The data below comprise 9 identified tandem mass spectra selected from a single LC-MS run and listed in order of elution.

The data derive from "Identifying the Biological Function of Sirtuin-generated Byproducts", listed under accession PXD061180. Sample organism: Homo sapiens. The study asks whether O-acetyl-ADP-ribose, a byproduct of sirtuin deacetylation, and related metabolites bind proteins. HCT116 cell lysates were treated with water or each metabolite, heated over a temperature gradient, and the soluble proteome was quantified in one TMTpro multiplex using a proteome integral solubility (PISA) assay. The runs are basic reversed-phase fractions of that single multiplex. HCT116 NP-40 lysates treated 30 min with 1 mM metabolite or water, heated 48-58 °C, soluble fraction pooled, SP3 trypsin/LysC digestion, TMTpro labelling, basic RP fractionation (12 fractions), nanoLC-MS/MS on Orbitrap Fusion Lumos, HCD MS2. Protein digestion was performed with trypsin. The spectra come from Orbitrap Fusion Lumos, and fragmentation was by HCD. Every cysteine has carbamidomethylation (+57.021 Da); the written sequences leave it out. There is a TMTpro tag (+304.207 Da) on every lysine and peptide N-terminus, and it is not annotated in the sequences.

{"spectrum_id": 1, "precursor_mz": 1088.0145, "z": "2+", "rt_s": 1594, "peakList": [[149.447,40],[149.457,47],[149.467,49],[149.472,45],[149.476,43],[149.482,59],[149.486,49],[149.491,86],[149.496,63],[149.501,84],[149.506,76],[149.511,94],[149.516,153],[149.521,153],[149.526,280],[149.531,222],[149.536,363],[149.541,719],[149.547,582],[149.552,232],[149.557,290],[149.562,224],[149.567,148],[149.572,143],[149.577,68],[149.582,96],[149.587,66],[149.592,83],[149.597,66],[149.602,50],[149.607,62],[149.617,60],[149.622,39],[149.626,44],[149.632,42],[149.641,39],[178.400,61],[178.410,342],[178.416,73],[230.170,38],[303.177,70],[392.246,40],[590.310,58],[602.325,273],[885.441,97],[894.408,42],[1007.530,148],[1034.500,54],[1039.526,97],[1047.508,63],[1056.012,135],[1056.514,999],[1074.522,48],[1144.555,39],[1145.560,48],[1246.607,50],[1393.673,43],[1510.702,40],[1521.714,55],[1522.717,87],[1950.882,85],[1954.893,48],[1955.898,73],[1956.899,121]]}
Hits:
  SM(+15.99)DEFTASTPADLGEAGR [probable]
From protein: Wings apart-like protein homolog (WAPL, Q7Z5K2)
Peak assignments: y3 at 303.177, y6 at 602.325, y9 at 885.441, y12 at 1144.555, y15 at 1521.714, b1 at 392.246, b3-CH4SO at 590.310, parent-CH4SO(2+) at 1056.012, y12 isotope at 1145.560, y15 isotope at 1522.717

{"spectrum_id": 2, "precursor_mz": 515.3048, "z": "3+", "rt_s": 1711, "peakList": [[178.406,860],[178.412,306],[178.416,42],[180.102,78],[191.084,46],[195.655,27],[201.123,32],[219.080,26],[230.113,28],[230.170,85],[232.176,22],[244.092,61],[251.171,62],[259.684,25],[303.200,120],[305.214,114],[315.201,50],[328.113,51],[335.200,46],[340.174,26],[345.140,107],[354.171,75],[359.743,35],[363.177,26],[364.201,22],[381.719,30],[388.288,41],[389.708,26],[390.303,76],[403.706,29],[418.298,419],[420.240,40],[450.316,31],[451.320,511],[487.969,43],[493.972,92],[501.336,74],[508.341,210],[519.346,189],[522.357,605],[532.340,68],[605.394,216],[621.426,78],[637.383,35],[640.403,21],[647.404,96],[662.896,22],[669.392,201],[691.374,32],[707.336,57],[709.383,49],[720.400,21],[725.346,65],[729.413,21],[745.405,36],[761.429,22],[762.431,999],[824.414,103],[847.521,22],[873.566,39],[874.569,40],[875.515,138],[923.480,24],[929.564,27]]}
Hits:
  ITQDLM(+15.99)AK [secure]
From protein: Splicing factor, suppressor of white-apricot homolog (SFSWAP, Q12872)
Peak assignments: y1 at 451.320, y2 at 522.357, y3 at 669.392, y3(2+) at 335.200, b1 at 418.298, b2 at 519.346, b3 at 647.404, b4 at 762.431, b5 at 875.515, y3-CH4SO at 605.394, y3-CH4SO(2+) at 303.200, b2-H2O at 501.336, b4-NH3 at 745.405, a1 at 390.303, a5 at 847.521, parent-CH4SO(3+) at 493.972, M(+15.99)A-CO internal at 191.084, M(+15.99)A internal at 219.080, TQ internal at 230.113, QD internal at 244.092, TQD internal at 345.140, tag ion at 305.214

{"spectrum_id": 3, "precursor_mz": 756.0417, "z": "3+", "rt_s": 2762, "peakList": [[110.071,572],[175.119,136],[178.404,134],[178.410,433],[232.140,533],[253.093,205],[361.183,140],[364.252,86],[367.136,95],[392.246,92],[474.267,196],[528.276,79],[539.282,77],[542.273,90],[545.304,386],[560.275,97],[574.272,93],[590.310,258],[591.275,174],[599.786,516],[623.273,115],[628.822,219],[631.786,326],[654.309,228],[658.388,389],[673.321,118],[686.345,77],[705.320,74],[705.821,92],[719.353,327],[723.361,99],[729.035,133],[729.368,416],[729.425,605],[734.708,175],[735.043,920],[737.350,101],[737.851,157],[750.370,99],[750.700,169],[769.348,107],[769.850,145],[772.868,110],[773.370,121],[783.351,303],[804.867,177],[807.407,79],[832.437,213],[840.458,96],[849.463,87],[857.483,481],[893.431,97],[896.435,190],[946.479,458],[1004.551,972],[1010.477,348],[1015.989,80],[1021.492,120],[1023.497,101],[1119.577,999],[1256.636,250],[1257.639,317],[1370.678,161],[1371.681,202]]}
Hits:
  SM(+15.99)DELNHDFQALALEGR [secure]
From protein: Pumilio homolog 1 (PUM1, Q14671)
Peak assignments: y1 at 175.119, y2 at 232.140, y3 at 361.183, y4 at 474.267, y5 at 545.304, y6 at 658.388, y7 at 729.425, y8 at 857.483, y9 at 1004.551, y10 at 1119.577, y11 at 1256.636, y11(2+) at 628.822, y12 at 1370.678, b1 at 392.246, b2 at 539.282, b3 at 654.309, b4 at 783.351, b5 at 896.435, b6 at 1010.477, b7(2+) at 574.272, b8(2+) at 631.786, b9(2+) at 705.320, b10(2+) at 769.348, b11(2+) at 804.867, y5-NH3 at 528.276, y8-NH3 at 840.458, b3-CH4SO at 590.310, b4-CH4SO at 719.353, b5-CH4SO at 832.437, b6-CH4SO at 946.479, b8-NH3(2+) at 623.273, a1 at 364.252, parent-CH4SO(3+) at 734.708, parent-NH3(3+) at 750.370, HD internal at 253.093, NHD internal at 367.136, imm(H) at 110.071, b9(2+) isotope at 705.821, parent-NH3(3+) isotope at 750.700, b10(2+) isotope at 769.850, y11 isotope at 1257.639, y12 isotope at 1371.681

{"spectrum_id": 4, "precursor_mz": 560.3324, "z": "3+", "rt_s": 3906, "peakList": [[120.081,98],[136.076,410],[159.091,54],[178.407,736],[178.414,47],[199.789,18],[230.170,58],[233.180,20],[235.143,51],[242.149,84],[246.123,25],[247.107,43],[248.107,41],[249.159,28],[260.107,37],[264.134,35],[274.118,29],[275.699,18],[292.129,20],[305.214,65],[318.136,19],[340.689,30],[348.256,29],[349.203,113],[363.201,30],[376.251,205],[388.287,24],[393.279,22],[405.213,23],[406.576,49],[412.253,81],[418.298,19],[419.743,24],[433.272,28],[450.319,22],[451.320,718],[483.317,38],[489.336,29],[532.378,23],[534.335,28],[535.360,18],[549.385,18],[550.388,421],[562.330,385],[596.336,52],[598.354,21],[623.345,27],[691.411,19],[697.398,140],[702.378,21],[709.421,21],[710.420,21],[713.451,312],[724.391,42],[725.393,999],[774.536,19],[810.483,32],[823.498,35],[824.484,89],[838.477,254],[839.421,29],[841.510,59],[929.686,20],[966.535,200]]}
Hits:
  AWYIQYVK [secure]
From protein: Carbohydrate-responsive element-binding protein (MLXIPL, Q9NP71)
Peak assignments: y1 at 451.320, y2 at 550.388, y2(2+) at 275.699, y3 at 713.451, y4 at 841.510, b1 at 376.251, b2 at 562.330, b3 at 725.393, b4 at 838.477, b5 at 966.535, y2-H2O at 532.378, y4-H2O at 823.498, y4-NH3 at 824.484, a1 at 348.256, a2 at 534.335, a3 at 697.398, a4 at 810.483, IQ internal at 242.149, QY-CO internal at 264.134, QY internal at 292.129, YIQ internal at 405.213, imm(Y) at 136.076, imm(W) at 159.091, tag ion at 305.214

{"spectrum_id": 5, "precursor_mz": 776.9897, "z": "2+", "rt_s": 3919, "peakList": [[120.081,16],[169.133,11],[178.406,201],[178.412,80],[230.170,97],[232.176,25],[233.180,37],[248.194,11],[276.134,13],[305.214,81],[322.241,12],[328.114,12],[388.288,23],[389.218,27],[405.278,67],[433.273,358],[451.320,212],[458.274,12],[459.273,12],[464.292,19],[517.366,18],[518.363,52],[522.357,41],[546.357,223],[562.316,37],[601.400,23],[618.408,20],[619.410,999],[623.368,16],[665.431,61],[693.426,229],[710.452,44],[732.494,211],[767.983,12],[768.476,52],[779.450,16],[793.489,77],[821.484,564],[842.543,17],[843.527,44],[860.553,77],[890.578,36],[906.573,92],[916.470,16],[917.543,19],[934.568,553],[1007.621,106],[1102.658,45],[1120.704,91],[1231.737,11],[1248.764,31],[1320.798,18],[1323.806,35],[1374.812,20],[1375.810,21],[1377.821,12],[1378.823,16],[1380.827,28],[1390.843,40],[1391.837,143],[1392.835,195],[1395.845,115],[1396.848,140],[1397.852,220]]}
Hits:
  QLFQLPAK [secure]
From protein: Mortality factor 4-like protein 2 (MORF4L2, Q15014)
Peak assignments: y1 at 451.320, y2 at 522.357, y3 at 619.410, y4 at 732.494, y5 at 860.553, y6 at 1007.621, y7 at 1120.704, b1 at 433.273, b2 at 546.357, b3 at 693.426, b4 at 821.484, b5 at 934.568, b7 at 1102.658, y3-H2O at 601.400, y5-NH3 at 843.527, b5-NH3 at 917.543, a1 at 405.278, a2 at 518.363, a3 at 665.431, a4 at 793.489, a5 at 906.573, parent-H2O(2+) at 767.983, parent-NH3(2+) at 768.476, FQ internal at 276.134, LFQ internal at 389.218, imm(F) at 120.081, tag ion at 305.214

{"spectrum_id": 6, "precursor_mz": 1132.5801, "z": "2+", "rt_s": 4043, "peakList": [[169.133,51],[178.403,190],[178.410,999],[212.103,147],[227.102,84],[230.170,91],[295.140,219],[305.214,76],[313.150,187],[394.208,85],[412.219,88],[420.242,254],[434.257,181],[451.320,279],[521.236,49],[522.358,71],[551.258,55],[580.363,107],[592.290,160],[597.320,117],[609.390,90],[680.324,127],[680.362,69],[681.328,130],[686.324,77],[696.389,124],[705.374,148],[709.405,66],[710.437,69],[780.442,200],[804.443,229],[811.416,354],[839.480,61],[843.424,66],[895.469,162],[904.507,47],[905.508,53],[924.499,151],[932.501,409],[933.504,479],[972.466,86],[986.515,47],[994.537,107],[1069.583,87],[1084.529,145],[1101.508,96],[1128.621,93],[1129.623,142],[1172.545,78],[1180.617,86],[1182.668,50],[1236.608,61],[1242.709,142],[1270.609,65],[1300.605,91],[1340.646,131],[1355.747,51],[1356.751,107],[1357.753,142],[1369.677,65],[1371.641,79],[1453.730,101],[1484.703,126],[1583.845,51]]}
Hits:
  EYVDICWVDAEEK [probable]
From protein: Zinc finger FYVE domain-containing protein 16 (ZFYVE16, Q7Z3T8)
Peak assignments: y1 at 451.320, y2 at 580.363, y3 at 709.405, y4 at 780.442, y5 at 895.469, y6 at 994.537, y7 at 1180.617, y8 at 1340.646, y9 at 1453.730, b1 at 434.257, b2 at 597.320, b3 at 696.389, b4 at 811.416, b5 at 924.499, b6 at 1084.529, b7 at 1270.609, b8 at 1369.677, b9 at 1484.703, tag ion at 305.214
Probable second peptide in the scan: M(+15.99)VEYEEAQAYADDNSLLFM(+15.99)ETSAK, charge 3, m/z 1132.54; its peaks: y2 at 522.358, y3 at 609.390, b3 at 680.362, y4 at 710.437, y5 at 839.480, b4 at 843.424, b5 at 972.466, y6 at 986.515, b6 at 1101.508, b7 at 1172.545, b8 at 1300.605, b9 at 1371.641

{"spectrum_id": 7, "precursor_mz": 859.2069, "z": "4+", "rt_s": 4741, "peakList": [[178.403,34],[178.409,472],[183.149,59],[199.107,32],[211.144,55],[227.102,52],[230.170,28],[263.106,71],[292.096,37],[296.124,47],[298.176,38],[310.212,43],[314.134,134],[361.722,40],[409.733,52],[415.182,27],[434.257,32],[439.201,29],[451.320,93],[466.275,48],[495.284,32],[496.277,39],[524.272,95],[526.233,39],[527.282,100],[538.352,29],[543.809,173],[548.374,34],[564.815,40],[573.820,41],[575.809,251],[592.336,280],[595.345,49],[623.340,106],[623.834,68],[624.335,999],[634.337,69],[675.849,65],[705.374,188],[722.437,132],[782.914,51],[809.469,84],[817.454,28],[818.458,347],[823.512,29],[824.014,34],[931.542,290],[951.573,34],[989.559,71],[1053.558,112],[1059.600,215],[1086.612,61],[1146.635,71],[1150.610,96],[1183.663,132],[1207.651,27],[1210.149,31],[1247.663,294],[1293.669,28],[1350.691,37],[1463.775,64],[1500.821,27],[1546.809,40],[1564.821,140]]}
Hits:
  EAEALLQSM(+15.99)GLTPESPIVPPPM(+15.99)SPSSK [secure]
From protein: Isoform 2B of Cytoplasmic dynein 1 intermediate chain 2 (DYNC1I2, Q13409-2)
Peak assignments: y1 at 451.320, y2 at 538.352, y4 at 722.437, y4(2+) at 361.722, y5 at 809.469, y7 at 1053.558, y7(2+) at 527.282, y8 at 1150.610, y8(2+) at 575.809, y9 at 1247.663, y9(2+) at 624.335, b1 at 434.257, b3 at 634.337, b4 at 705.374, b5 at 818.458, b6 at 931.542, b7 at 1059.600, b8 at 1146.635, b9 at 1293.669, b10 at 1350.691, b11 at 1463.775, b12 at 1564.821, y7-CH4SO at 989.559, y7-CH4SO(2+) at 495.284, y8-CH4SO at 1086.612, y8-CH4SO(2+) at 543.809, y9-CH4SO at 1183.663, y9-CH4SO(2+) at 592.336, b12-CH4SO at 1500.821, b12-H2O at 1546.809, PI-CO internal at 183.149, TP internal at 199.107, PI internal at 211.144, PE internal at 227.102, SM(+15.99)G internal at 292.096, PES-H2O internal at 296.124, SPI internal at 298.176, PIV internal at 310.212, PES internal at 314.134, TPES internal at 415.182, PPPM(+15.99) internal at 439.201, PESPI internal at 524.272, PPPM(+15.99)S internal at 526.233, PESPIV internal at 623.340

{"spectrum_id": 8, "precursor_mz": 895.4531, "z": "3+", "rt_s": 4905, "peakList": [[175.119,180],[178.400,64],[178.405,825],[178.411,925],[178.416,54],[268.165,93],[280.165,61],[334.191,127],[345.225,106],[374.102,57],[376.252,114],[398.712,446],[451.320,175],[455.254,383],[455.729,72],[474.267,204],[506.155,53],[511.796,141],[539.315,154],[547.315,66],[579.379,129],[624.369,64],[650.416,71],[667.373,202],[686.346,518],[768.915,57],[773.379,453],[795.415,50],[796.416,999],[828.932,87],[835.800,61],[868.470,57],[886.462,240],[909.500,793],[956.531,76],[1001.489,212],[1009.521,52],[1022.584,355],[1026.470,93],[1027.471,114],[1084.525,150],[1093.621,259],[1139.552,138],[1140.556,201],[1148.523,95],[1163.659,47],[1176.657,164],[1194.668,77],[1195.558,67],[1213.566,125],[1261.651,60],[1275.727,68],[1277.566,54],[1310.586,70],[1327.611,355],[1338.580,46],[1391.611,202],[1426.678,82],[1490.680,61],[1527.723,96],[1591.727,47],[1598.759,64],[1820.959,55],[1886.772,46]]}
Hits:
  AYQELLATVNEM(+15.99)DISPDEAVR [secure]
From protein: Protein timeless homolog (TIMELESS, Q9UNS1)
Peak assignments: y1 at 175.119, y3 at 345.225, y4 at 474.267, y6 at 686.346, y7 at 773.379, y8 at 886.462, y9 at 1001.489, y10 at 1148.523, y11 at 1277.566, y12 at 1391.611, y13 at 1490.680, y14 at 1591.727, b1 at 376.252, b2 at 539.315, b3 at 667.373, b4 at 796.416, b5 at 909.500, b6 at 1022.584, b7 at 1093.621, b8 at 1194.668, y10-CH4SO at 1084.525, y11-CH4SO at 1213.566, y12-CH4SO at 1327.611, y13-CH4SO at 1426.678, y14-CH4SO at 1527.723, y15-CH4SO at 1598.759, b8-H2O at 1176.657, b9-H2O at 1275.727, NEM(+15.99)D internal at 506.155

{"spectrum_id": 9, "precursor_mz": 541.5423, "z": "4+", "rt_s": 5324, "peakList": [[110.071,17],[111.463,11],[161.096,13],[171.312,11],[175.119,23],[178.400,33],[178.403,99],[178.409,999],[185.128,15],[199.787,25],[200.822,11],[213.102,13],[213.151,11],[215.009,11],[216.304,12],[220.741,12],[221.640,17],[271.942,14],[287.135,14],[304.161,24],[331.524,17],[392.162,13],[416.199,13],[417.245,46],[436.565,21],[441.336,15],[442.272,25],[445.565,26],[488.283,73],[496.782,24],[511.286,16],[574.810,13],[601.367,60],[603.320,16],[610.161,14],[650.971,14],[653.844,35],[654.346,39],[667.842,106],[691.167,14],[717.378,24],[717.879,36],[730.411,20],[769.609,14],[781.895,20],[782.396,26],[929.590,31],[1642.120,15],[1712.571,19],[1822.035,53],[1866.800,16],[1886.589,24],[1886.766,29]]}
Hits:
  HLAQEHAGGEVELAIER [secure]
From protein: Zinc finger protein 579 (ZNF579, Q8NAF0)
Peak assignments: y1 at 175.119, y2 at 304.161, y3 at 417.245, y4 at 488.283, y5 at 601.367, y6 at 730.411, b1 at 442.272, b1(2+) at 221.640, b8(2+) at 574.810, b9(2+) at 603.320, b10(2+) at 667.842, b10(3+) at 445.565, b11(2+) at 717.378, b12(2+) at 781.895, y2-NH3 at 287.135, imm(H) at 110.071, b11(2+) isotope at 717.879, b12(2+) isotope at 782.396